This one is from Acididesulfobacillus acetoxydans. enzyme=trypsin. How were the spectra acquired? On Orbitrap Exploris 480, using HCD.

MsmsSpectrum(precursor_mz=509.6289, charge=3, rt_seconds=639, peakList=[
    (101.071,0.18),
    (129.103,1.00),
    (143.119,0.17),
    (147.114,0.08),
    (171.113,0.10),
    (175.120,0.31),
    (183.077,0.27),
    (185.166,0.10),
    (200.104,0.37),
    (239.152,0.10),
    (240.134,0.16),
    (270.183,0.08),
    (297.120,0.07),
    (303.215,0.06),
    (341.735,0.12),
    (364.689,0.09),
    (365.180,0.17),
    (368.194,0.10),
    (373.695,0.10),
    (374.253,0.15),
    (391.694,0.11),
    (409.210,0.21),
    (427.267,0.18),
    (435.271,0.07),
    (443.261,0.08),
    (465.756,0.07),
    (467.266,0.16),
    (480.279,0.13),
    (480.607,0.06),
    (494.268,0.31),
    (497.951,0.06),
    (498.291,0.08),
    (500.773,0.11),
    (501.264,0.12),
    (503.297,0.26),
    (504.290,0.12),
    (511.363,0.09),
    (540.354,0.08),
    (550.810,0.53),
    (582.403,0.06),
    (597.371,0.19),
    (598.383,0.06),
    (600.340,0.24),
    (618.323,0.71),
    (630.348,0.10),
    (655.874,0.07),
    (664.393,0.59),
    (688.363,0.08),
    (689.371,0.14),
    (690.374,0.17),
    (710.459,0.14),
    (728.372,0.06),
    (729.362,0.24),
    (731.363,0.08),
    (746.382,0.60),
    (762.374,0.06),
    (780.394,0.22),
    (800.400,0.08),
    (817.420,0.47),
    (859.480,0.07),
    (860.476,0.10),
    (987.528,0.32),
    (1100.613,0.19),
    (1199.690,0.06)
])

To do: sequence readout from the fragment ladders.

A precursor at m/z 509.6289 with charge 3+ means a neutral mass of 1525.865 Da.

From the C-terminus, the y series, with water plus one proton (19.018) as its origin:
y1 175.120: +156.102 = R
y2 303.215: +128.095 = K
y3 374.253: +71.038 = A
y4 503.297: +129.044 = E
y5 618.323: +115.026 = D
y6 746.382: +128.059 = Q
y7 817.420: +71.038 = A
y9 987.528: +170.108 = perhaps A + V, or G + L/I (order unknown)
y10 1100.613: +113.085 = L/I
y11 1199.690: +99.077 = V
From the last y ion to the intact peptide (MH+): 327.18 = a stretch of undetermined residues

The b series goes from the N-terminus, and its starting value is a proton (1.007):
b2 200.104: +199.097 = perhaps A + Q (order unknown)
b4 427.267: +227.163 = perhaps K + V (order unknown)
b5 540.354: +113.087 = L/I
b6 597.371: +57.017 = G
b7 710.459: +113.088 = L/I

The complement of y 1199.690 lies 128.09 from b 200.104: K

That gives [gap 199.097]KVLGLAQDEAKR; these steps do not settle the rest. I and L are not distinguished.

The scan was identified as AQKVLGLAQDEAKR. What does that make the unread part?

199.097: AQ, 199.096 by calculation
Its calculated mass is 1525.858 Da, and the precursor gives 1525.865.

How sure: 0.99
Identified fragments:
mz,ion
175.120,y1
303.215,y2
374.253,y3
503.297,y4
618.323,y5
746.382,y6
373.695,y6++
817.420,y7
409.210,y7++
465.756,y8++
987.528,y9
494.268,y9++
1100.613,y10
550.810,y10++
1199.690,y11
600.340,y11++
664.393,y12++
443.261,y12+++
200.104,b2
427.267,b4
540.354,b5
597.371,b6
710.459,b7
728.372,y6-H2O
729.362,y6-NH3
364.689,y6-H2O++
365.180,y6-NH3++
800.400,y7-NH3
655.874,y12-NH3++
183.077,b2-NH3
143.119,int. LG-CO
171.113,int. LG
270.183,int. VLG
101.071,imm. Q